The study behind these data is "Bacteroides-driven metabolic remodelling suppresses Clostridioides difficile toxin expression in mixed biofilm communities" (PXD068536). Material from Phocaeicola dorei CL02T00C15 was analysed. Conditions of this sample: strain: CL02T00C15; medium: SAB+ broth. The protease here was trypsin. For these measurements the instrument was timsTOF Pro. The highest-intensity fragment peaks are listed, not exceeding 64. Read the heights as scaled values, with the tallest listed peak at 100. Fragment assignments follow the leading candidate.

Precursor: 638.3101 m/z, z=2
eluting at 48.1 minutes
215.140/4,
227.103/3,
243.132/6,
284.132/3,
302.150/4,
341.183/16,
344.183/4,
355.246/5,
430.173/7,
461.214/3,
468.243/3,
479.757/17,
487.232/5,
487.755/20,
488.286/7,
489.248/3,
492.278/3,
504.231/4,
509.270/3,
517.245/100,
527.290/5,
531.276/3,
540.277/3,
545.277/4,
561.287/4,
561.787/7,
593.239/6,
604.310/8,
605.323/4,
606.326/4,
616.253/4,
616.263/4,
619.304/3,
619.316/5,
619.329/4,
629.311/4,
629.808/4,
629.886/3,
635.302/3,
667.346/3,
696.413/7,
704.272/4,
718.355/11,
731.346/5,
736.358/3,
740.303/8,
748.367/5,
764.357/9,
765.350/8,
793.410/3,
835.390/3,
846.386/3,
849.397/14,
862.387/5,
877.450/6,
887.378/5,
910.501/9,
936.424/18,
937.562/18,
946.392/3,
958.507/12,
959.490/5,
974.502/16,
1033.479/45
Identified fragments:
604.310: y4
718.355: y5
849.397: y6
936.424: y7
1033.479: y8
517.245: y8^2+
243.132: b2
215.140: a2
629.311: precursor-H2O^2+
430.173: internal-PSMN
593.239: internal-PSMNY
740.303: internal-PSMNYF
629.808: precursor-H2O^2+ 13C
ID: IEPSMNYFFK 0.98
Modified residues: none
Error: +4.0 ppm
Bond coverage: 5 of 9
Precursor neutral mass: 1274.606 Da